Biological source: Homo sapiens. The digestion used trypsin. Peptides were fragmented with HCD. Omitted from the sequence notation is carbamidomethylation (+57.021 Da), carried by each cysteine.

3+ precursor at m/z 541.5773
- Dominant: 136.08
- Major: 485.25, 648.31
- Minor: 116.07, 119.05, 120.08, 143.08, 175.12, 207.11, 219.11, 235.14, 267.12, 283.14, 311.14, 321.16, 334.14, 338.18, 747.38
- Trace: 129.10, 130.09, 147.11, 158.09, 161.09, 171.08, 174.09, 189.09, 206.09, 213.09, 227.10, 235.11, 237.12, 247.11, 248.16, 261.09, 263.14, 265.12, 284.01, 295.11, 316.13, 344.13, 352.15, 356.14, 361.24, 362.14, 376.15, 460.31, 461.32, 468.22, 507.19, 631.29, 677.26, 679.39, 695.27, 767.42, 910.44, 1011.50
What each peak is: 175.12 = y1 +R, 338.18 = y2 +Y, 485.25 = y3 +F, 648.31 = y4 +Y, 747.38 = y5 +V, 910.44 = y6 +Y, 1011.50 = y7 +T, 189.09 = b2 +ST, 352.15 = b3 +Y, 158.09 = y1-17, 321.16 = y2-17, 468.22 = y3-17, 631.29 = y4-17, 171.08 = b2-18, 334.14 = b3-18, 695.27 = b6-18, 161.09 = a2, 235.14 = int(YV-28), 237.12 = int(TY-28), 247.11 = int(TY-18), 261.09 = int(ME), 263.14 = int(YV), 265.12 = int(TY), 267.12 = int(YM-28), 283.14 = int(YF-28), 295.11 = int(YM), 311.14 = int(YF), 344.13 = int(MET-18), 362.14 = int(MET), 120.08 = F immonium, 136.08 = Y immonium
Top hit: STYMETYVYFYR
Chance of being right: 99%
PTMs: none
Calculated mass: 1621.7123 Da
Precursor mass error: -1.4 ppm
Explained intensity: 79%
Source protein: Deoxyribonuclease-1-like 1 (DNASE1L1, P49184)
Location: 93-104